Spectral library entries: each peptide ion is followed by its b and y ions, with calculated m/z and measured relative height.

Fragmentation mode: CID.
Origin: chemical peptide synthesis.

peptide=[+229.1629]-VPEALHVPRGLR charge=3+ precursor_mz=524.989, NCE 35
175.119[70] "y1+";299.693[60] "y5++";329.239[240] "b1+";345.224[40] "y3+"
349.227[50] "y6++";417.756[60] "y7++";426.291[70] "b2+";438.761[420] "b6++"
474.299[50] "y8++";488.295[230] "b7++";501.326[40] "y4+";509.817[500] "y9++"
555.334[210] "b3+";574.338[60] "y10++";598.378[200] "y5+";614.872[70] "b9++"
622.865[999] "y11++";626.371[130] "b4+";643.383[50] "b10++";697.447[40] "y6+"
699.925[150] "b11++";739.455[320] "b5+";834.506[10] "y7+";876.514[30] "b6+"
975.582[20] "b7+"

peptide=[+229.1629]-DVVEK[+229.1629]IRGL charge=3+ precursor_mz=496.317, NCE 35
345.197[80] "b1+";408.287[140] "y5++";444.266[50] "b2+";458.309[999] "y4+"
472.808[10] "y6++";515.321[150] "b5++";522.342[30] "y7++";543.334[30] "b3+"
571.877[230] "y8++";672.377[60] "b4+"

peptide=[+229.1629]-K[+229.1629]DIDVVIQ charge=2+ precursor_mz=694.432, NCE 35
260.160[10] "y2+";465.787[350] "b4++";515.321[320] "b5++";564.855[939] "b6++"
587.428[30] "b1+";621.397[999] "b7++";702.455[30] "b2+";801.435[20] "y7+"
815.539[20] "b3+";930.566[20] "b4+";1029.635[30] "b5+";1128.703[80] "b6+"
1241.787[20] "b7+"